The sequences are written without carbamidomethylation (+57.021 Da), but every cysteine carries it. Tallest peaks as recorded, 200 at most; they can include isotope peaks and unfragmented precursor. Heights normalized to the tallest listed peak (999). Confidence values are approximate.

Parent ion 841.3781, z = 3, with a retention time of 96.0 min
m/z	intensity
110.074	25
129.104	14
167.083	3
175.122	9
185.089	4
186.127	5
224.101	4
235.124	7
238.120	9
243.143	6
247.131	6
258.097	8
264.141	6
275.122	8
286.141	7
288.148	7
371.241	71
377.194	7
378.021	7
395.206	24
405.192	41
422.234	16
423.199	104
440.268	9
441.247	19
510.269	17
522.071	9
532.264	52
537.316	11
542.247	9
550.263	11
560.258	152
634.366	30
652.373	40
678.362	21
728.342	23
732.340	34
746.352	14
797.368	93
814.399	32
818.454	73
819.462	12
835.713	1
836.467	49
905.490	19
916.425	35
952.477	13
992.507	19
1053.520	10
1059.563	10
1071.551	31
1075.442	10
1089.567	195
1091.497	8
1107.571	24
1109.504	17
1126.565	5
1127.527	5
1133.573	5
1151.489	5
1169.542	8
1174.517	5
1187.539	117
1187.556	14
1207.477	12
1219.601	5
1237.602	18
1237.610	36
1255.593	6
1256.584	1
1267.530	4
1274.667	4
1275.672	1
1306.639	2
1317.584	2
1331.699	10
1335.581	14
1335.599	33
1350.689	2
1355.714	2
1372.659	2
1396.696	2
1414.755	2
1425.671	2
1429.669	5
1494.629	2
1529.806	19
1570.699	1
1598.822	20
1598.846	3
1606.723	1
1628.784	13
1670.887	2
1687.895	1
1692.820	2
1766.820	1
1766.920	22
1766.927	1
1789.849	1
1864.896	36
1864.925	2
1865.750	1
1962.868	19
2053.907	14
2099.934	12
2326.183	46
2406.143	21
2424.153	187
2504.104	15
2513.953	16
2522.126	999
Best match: [+42.0106]-AATHHPAS[+79.9663]PTGGKPSSPSPPS[+79.9663]PVR (confidence 0.80) / [+42.0106]-AATHHPAS[+79.9663]PTGGKPSSPS[+79.9663]PPSPVR (confidence 0.15) / [+42.0106]-AATHHPAS[+79.9663]PTGGKPSS[+79.9663]PSPPSPVR (confidence 0.05)
Same sequence; the site is what is uncertain.
Neutral mass: 2521.112 Da
Peak assignments, taking the likeliest candidate: 110.074 immonium H, 167.083 b2-H2O, 175.122 y1, 185.089 b2, 186.127 y3^2, 243.143 internal GGK, 247.131 internal HH-CO, 275.122 internal HH, 286.141 b3, 371.241 y3, 395.206 a4, 405.192 b4-H2O, 423.199 b4, 440.268 y4-H3PO4, 441.247 internal PTGGK, 532.264 a5, 537.316 y5-H3PO4, 542.247 b5-H2O, 560.258 b5, 634.366 y6-H3PO4, 728.342 b7, 732.340 y6, 797.368 b8-H3PO4, 814.399 y16^2, 818.454 y8-H3PO4, 819.462 y8-H3PO4 M+1, 835.713 p-NH3^3, 905.490 y9-H3PO4, 916.425 y8, 992.507 y10-H3PO4, 1075.442 b10-H2O, 1089.567 y11-H3PO4, 1109.504 b12-H3PO4, 1169.542 y22^2, 1174.517 b23^2, 1187.539 y11, 1207.477 b12, 1237.610 b13-H3PO4, 1274.667 y13-H3PO4, 1275.672 y13-H3PO4 M+1, 1317.584 b13-H2O, 1331.699 y14-H3PO4, 1335.581 b13, 1372.659 y13, 1429.669 y14, 1529.806 y16-H3PO4, 1606.723 b16, 1692.820 b18-H3PO4, 1789.849 b19-H3PO4, 1864.896 y19-H3PO4, 1962.868 y19, 2053.907 b21-H3PO4, 2099.934 y20, 2522.126 p

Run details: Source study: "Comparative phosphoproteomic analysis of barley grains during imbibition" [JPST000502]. Sample details: organism: Hordeum vulgare; strain: Golden Promise; material: embryo; extract: phosphopeptide enrichment (HAMMOC, titania). Enzyme: trypsin. Data acquired on TripleTOF 5600.